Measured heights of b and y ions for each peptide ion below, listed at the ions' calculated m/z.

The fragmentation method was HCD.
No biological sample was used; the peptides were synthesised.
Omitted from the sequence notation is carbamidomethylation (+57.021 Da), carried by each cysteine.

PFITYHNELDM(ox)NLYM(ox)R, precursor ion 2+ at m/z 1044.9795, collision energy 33
175.1190	56	y1
245.1284	100	b2
358.2125	42	b3
759.3824	34	b6
1604.7413	28	b13

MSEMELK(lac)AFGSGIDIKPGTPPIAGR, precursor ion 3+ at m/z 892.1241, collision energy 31
175.1190	30	y1
219.0798	6	b2
232.1404	5	y2
257.1608	6	y5 2+
303.1775	5	y3
305.6872	1	y6 2+
348.1224	29	b3
416.2616	2	y4
433.2481	2	y9 2+
461.2065	7	b7 2+
479.1629	6	b4
497.2956	12	y10 2+
513.3143	6	y5
608.2054	10	b5
610.3671	23	y6
711.4148	3	y7
721.2896	2	b6
739.9199	7	y15 2+
768.4307	18	y16 2+
768.4363	18	y8
841.9648	44	y17 2+
865.4890	100	y9
877.4834	26	y18 2+
921.4056	6	b7
977.5414	18	y19 2+
982.4788	3	b18 2+
992.4427	2	b8
993.5840	26	y10
1034.0835	23	y20 2+
1098.6047	5	y21 2+
1106.6681	9	y11
1221.6949	7	y12
1334.7791	1	y13
1535.8540	5	y16
1753.9596	2	y18

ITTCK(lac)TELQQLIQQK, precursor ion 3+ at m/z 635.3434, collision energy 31
147.1128	67	y1
215.1390	100	b2
275.1714	25	y2
403.2299	41	y3
476.2173	7	b4
499.8033	3	y8 2+
516.3140	33	y4
564.3246	59	y9 2+
574.2868	2	b9 2+
614.8484	8	y10 2+
629.3981	30	y5
676.3334	16	b5
757.4567	18	y6
794.9218	1	y12 2+
885.5153	16	y7
895.9695	1	y14 2+
998.5993	4	y8

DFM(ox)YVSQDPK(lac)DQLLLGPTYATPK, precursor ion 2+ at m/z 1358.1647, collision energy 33
244.1656	38	y2
410.1380	97	b3
573.2014	31	b4
834.4356	100	y8
947.5197	39	y9
1060.6038	38	y10
1713.9421	32	y15